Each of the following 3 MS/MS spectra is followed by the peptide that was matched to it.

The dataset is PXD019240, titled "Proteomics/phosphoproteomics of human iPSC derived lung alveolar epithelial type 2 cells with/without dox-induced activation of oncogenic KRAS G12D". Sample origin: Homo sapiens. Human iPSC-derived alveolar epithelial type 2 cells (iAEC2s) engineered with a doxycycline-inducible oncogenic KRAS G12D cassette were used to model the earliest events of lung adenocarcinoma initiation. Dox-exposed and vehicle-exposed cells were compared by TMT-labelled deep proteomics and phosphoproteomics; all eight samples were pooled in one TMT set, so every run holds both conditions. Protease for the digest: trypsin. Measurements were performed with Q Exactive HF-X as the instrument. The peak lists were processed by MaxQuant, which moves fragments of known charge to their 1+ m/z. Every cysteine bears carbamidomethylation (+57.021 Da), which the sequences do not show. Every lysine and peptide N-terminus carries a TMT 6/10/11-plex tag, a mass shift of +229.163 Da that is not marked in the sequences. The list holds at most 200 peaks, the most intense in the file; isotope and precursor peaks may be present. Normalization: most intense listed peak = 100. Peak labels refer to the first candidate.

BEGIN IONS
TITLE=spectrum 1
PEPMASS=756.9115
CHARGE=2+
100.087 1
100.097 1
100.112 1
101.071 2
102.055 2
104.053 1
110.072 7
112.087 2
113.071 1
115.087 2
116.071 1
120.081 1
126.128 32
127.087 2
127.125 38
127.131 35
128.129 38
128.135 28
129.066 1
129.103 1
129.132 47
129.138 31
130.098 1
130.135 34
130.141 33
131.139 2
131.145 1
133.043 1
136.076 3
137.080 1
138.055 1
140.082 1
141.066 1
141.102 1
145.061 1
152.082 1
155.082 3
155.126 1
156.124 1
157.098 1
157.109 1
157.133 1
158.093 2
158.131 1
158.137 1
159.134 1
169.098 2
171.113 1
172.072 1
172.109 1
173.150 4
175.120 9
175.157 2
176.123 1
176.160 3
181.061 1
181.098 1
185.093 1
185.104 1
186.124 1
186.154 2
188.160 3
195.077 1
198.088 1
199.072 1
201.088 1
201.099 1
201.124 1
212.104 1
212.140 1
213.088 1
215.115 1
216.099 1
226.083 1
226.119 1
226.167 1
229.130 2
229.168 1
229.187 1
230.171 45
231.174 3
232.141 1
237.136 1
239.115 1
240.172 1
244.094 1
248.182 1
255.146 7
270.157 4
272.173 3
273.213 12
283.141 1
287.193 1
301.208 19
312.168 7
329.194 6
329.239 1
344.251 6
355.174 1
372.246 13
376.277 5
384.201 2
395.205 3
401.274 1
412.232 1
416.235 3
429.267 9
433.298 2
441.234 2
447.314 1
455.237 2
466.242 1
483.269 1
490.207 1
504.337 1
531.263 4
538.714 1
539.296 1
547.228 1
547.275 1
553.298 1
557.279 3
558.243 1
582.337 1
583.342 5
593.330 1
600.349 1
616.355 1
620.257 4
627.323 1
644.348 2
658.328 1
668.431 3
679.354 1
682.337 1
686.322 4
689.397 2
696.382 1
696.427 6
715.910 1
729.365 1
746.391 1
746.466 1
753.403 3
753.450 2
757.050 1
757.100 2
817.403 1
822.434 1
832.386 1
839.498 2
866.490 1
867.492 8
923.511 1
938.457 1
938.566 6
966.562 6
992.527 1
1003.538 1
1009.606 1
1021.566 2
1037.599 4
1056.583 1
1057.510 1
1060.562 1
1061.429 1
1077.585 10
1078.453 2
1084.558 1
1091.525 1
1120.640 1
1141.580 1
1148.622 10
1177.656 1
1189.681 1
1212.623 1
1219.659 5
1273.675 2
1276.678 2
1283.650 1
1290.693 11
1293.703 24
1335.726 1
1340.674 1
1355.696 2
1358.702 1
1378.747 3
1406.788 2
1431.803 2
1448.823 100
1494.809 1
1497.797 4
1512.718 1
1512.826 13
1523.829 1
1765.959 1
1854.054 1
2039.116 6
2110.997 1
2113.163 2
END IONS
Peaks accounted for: 175.120 (y1 +R); 272.173 (y2 +P); 329.194 (y3 +G); 817.403 (y8); 1084.558 (y11 +PGL); 1141.580 (y12 +G); 1212.623 (y13 +A); 301.208 (b1 +A); 372.246 (b2 +A); 429.267 (b3 +G); 583.342 (b5 +PG); 696.427 (b6 +L); 753.450 (b7 +G); 867.492 (b8 +N); 966.562 (b9 +V); 1037.599 (b10 +A); 157.109 (y1-H2O); 158.093 (y1-NH3); 255.146 (y2-NH3); 312.168 (y3-NH3); 412.232 (y4-CH4SO); 483.269 (y5-CH4SO); 582.337 (y6-CH4SO); 696.382 (y7-CH4SO); 753.403 (y8-CH4SO); 866.490 (y9-CH4SO); 923.511 (y10-CH4SO); 1077.585 (y12-CH4SO); 1148.622 (y13-CH4SO); 1120.640 (b11-CH4SO); 1177.656 (b12-CH4SO); 273.213 (a1); 344.251 (a2); 401.274 (a3); 668.431 (a6); 839.498 (a8); 938.566 (a9); 1009.606 (a10); 1512.826 (precursor); 212.104 (internal GPG); 226.119 (internal AGP); 283.141 (internal AGPG); 104.053 (immonium M); 112.087 (immonium R-NH3); 230.171 (tag ion); 126.128 (reporter); 127.125 (reporter); 127.131 (reporter); 128.129 (reporter); 128.135 (reporter); 129.132 (reporter); 129.138 (reporter); 130.135 (reporter); 130.141 (reporter); 131.139 (reporter); 131.145 (reporter); 176.123 (y1 13C); 231.174 (tag ion 13C)
Plausible peptides:
* AAGPGLGNVAM(+15.99)GPR: 99%

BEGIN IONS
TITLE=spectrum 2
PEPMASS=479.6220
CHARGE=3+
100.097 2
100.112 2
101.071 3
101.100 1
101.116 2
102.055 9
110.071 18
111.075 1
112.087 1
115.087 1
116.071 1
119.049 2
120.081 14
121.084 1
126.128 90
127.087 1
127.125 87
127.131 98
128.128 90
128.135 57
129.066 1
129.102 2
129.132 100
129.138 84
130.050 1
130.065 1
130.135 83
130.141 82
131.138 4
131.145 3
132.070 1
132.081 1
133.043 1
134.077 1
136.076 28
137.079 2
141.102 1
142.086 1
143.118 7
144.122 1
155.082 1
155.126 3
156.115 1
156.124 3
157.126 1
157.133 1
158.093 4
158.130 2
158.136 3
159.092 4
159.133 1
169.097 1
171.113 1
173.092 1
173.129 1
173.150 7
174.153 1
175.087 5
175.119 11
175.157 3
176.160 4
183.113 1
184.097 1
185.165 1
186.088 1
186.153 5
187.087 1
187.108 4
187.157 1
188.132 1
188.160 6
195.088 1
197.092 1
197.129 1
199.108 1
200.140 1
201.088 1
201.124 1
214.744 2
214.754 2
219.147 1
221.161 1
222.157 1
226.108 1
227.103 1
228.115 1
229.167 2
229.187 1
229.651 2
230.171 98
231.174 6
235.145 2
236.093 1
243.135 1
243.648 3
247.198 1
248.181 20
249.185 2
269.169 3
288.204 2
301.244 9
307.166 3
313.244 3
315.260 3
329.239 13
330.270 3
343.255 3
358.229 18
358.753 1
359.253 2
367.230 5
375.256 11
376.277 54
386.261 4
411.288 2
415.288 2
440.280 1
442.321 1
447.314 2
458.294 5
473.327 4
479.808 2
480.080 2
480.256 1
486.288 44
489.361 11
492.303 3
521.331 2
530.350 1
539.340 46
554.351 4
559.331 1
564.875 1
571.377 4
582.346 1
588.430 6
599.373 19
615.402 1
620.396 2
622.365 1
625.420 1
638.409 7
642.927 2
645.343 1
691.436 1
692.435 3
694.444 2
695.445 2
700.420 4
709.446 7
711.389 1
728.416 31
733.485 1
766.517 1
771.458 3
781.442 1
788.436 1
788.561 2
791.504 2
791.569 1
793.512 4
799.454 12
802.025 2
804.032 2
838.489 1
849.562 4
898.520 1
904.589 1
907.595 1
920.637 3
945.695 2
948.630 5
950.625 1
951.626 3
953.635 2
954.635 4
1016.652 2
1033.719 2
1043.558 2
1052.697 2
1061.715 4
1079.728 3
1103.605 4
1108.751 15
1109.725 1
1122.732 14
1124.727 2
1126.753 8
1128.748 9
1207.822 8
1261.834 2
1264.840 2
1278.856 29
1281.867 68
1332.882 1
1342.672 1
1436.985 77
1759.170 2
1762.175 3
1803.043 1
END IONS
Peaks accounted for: 376.277 (y1 +K); 539.340 (y2 +Y); 638.409 (y3 +V); 709.446 (y4 +A); 838.489 (y5 +E); 358.229 (b1 +Q); 486.288 (b2 +Q); 599.373 (b3 +L); 728.416 (b4 +E); 799.454 (b5 +A); 898.520 (b6 +V); 359.253 (y1-NH3); 521.331 (y2-H2O); 620.396 (y3-H2O); 691.436 (y4-H2O); 582.346 (b3-NH3); 711.389 (b4-NH3); 781.442 (b5-H2O); 458.294 (a2); 571.377 (a3); 700.420 (a4); 771.458 (a5); 101.071 (immonium Q); 102.055 (immonium E); 136.076 (immonium Y); 230.171 (tag ion); 126.128 (reporter); 127.125 (reporter); 127.131 (reporter); 128.128 (reporter); 128.135 (reporter); 129.132 (reporter); 129.138 (reporter); 130.135 (reporter); 130.141 (reporter); 131.138 (reporter); 131.145 (reporter); 137.079 (immonium Y 13C); 231.174 (tag ion 13C)
Plausible peptides:
* QQLEAVYK: 99%

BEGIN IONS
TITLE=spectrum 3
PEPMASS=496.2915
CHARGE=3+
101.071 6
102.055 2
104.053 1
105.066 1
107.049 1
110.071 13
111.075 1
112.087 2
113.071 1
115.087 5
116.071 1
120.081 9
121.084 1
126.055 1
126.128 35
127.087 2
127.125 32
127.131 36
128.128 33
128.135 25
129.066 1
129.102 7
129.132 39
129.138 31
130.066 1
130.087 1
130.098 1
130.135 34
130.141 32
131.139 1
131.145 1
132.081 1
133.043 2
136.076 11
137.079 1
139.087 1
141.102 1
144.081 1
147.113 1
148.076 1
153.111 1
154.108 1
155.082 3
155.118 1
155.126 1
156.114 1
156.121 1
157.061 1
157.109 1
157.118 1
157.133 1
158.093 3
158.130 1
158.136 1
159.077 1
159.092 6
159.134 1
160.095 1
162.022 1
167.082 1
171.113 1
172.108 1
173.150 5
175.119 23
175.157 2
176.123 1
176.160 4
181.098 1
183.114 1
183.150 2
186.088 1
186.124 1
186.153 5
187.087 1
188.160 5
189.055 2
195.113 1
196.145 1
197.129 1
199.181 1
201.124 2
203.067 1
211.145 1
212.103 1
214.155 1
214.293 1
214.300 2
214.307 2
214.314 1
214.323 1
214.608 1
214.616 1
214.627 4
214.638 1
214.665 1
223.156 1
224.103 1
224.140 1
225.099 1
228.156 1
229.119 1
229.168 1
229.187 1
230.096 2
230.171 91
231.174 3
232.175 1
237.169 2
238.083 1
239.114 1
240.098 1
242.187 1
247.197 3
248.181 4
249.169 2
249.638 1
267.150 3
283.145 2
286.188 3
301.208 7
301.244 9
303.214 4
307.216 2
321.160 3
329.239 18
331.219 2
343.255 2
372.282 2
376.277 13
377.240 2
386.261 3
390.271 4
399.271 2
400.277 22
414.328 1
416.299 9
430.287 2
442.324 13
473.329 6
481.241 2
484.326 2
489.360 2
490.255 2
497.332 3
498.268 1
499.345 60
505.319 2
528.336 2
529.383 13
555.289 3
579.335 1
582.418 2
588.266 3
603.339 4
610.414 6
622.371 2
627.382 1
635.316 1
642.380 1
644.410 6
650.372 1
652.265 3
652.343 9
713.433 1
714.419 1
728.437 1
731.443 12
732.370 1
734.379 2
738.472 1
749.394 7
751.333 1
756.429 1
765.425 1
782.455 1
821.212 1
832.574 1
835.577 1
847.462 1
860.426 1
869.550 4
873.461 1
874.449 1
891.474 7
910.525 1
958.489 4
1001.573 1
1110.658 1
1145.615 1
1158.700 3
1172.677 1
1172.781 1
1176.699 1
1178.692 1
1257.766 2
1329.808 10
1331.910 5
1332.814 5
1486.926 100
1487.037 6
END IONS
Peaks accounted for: 175.119 (y1 +R); 498.268 (y4 +PPE); 249.638 (y4(2+)); 555.289 (y5 +G); 652.343 (y6 +P); 749.394 (y7 +P); 301.208 (b1 +A); 400.277 (b2 +V); 610.414 (b4 +PI); 738.472 (b5 +Q); 157.109 (y1-H2O); 158.093 (y1-NH3); 481.241 (y4-NH3); 635.316 (y6-NH3); 732.370 (y7-NH3); 860.426 (y8-NH3); 372.282 (a2); 582.418 (a4); 101.071 (immonium Q); 102.055 (immonium E); 112.087 (immonium R-NH3); 230.171 (tag ion); 126.128 (reporter); 127.125 (reporter); 127.131 (reporter); 128.128 (reporter); 128.135 (reporter); 129.132 (reporter); 129.138 (reporter); 130.135 (reporter); 130.141 (reporter); 131.139 (reporter); 131.145 (reporter); 176.123 (y1 13C); 231.174 (tag ion 13C); 232.175 (tag ion 13C2)
Plausible peptides:
* AVPIQPPGPPER: 90%